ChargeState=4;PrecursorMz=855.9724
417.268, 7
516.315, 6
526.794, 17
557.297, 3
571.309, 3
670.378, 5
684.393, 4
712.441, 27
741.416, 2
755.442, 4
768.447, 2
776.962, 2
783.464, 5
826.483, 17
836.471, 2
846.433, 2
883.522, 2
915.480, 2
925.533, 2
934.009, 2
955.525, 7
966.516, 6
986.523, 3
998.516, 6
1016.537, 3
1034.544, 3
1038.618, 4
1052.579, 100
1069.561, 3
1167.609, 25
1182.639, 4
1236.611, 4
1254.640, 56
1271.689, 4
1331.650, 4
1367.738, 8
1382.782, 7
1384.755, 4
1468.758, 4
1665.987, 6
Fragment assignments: y4+ (516.315) | y6+ +PV (712.441) | y7+ +N (826.483) | y8+ +E (955.525) | y9+ +P (1052.579) | y9++ (526.794) | y10+ +D (1167.609) | y11+ +S (1254.640) | y12+ +L (1367.738) | y13+ +T (1468.758) | b6+ (557.297) | b7+ +I (670.378) | b8+ +I (783.464) | b11+ +ALA (1038.618) | b16++ (776.962) | b17+ +I (1665.987) | b16-NH3++ (768.447)
Suggested sequence: VALTGDIIALAGLKDTITGETLSDPENPVVLER
Match confidence: very likely
Also possible: none close
Molecular formula: C150H254N38O52 | Error: +6.0 ppm | Intensity explained: 78% | Backbone bonds with an ion: 15 of 32

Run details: Species: Arabidopsis thaliana. Experimental condition: strain: Col-0; time: 2.5 weeks growth; medium: soil, 16 hour photoperiod. Cleavage enzyme: trypsin. Measured on Q Exactive.